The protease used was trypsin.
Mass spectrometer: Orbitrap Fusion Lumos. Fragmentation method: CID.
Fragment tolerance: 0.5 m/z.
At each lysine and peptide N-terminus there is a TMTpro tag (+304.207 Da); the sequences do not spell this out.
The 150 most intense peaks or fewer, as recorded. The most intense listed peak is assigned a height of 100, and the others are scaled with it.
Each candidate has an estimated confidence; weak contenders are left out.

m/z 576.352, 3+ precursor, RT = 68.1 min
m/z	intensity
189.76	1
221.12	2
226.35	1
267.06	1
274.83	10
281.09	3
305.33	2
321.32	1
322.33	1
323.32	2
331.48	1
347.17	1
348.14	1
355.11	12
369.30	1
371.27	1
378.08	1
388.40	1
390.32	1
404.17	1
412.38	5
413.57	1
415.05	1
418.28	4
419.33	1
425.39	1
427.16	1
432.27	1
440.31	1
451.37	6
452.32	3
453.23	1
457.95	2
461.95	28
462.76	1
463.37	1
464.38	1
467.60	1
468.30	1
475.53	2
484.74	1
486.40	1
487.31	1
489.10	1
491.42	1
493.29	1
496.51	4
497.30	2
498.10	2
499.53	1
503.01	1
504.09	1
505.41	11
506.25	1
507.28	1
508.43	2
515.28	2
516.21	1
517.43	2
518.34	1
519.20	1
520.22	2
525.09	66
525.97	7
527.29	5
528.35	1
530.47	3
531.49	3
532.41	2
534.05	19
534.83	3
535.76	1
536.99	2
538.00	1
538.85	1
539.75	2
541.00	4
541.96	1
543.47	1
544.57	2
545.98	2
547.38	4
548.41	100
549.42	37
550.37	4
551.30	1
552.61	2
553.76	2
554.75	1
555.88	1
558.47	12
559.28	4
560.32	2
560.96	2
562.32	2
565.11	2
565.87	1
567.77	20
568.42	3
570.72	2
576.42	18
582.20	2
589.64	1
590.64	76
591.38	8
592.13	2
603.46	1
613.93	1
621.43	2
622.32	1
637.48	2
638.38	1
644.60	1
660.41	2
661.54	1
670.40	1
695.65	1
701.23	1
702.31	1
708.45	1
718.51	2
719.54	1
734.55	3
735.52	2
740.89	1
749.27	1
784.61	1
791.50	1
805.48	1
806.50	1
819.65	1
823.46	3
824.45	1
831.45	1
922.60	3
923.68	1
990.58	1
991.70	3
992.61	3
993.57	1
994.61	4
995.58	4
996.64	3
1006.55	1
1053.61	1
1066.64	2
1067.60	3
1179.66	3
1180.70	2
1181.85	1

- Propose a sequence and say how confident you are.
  {"GANLYVSGLPK": "98%"}

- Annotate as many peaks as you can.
  274.83 y(2)++ | 412.38 b(5)++ | 451.37 y(1)+ | 452.32 y(1)+ M+1 | 461.95 b(6)++ | 505.41 b(7)++ | 525.09 b(8)-H2O++ | 534.05 b(8)++ | 547.38 b(3)+ | 548.41 y(2)+ | 549.42 y(2)+ M+1 | 590.64 b(9)++ | 660.41 b(4)+ | 823.46 b(5)+ | 824.45 b(5)+ M+1 | 922.60 b(6)+ | 923.68 b(6)+ M+1 | 1066.64 b(8)+ | 1067.60 y(7)+ | 1179.66 b(9)+

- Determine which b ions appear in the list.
  b3, b4, b5, b6, b7, b8 and b9.

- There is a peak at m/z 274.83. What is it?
  Assignment for m/z 274.83: y(2)++, i.e. the last 2 residues (PK), charge 2+.